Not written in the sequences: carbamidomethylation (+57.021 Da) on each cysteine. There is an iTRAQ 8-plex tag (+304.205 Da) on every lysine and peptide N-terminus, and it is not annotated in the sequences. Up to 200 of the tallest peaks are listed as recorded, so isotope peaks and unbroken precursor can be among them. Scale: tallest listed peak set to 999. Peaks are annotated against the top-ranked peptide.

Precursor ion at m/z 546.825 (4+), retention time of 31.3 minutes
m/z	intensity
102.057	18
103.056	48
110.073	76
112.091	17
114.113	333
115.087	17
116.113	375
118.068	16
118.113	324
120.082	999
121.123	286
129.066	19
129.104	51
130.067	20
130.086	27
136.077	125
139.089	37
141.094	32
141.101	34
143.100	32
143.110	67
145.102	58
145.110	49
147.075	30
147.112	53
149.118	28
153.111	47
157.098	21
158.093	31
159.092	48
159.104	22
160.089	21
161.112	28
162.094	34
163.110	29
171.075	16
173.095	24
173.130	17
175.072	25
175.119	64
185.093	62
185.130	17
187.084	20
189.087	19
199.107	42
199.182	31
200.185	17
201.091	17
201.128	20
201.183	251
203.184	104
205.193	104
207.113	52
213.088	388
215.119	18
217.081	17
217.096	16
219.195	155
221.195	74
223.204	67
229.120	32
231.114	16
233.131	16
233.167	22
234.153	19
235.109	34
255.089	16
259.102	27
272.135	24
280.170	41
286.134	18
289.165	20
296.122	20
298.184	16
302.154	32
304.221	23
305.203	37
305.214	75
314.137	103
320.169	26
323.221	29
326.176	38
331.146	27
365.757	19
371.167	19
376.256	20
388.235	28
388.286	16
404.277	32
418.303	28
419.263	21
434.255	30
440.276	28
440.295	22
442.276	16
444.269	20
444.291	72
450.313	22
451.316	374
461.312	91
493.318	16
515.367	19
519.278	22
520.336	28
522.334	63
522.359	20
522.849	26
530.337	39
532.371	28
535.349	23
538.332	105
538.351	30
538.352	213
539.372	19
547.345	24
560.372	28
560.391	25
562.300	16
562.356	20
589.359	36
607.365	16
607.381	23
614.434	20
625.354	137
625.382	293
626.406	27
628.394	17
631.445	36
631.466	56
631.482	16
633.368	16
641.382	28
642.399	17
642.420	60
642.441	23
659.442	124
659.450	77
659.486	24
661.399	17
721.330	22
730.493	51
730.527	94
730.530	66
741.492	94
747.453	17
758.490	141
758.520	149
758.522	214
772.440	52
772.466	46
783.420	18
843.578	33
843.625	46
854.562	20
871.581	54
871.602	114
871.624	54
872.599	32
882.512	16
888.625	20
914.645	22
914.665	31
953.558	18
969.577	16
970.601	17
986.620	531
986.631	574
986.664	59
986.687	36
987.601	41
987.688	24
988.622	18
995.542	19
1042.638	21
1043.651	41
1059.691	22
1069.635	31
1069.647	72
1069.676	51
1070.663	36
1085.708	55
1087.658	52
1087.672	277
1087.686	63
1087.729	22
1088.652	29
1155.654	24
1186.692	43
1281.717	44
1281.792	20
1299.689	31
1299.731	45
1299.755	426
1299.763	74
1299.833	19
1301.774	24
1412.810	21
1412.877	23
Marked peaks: 986.63 b6, 1299.76 b9, 116.11 reporter ion, 451.32 y1, 114.11 reporter ion, 118.11 reporter ion, 625.38 y3, 1087.67 b7, 758.52 b4, 871.60 b5, 314.14 internal DTP, 741.49 b4-NH3, 730.53 a4, 461.31 b1, 659.45 b3, 305.21 whole tag, 642.42 b3-NH3, 772.44 y4, 1069.68 b7-H2O, 872.60 b5 iso1, 538.35 y2, 641.38 b9-H2O²⁺, 520.34 y2-H2O, 296.12 internal DTP-H2O, 607.37 y3-H2O
Likeliest peptide: RVVVIDTPDLFSSK, probability 0.99
Explained intensity: 32%
Backbone bonds with an ion: 11 of 13
Protein match: AIG1-type G domain-containing protein (GIMAP8, A0ABI8AA40)
Location: 81-94
Neutral mass: 2183.271 Da
Stretches of unproven order: P8-D9

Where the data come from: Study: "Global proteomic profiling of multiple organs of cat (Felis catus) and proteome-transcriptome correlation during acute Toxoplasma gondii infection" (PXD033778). The sample comes from Felis catus. Digested with trypsin. Recorded on TripleTOF 5600.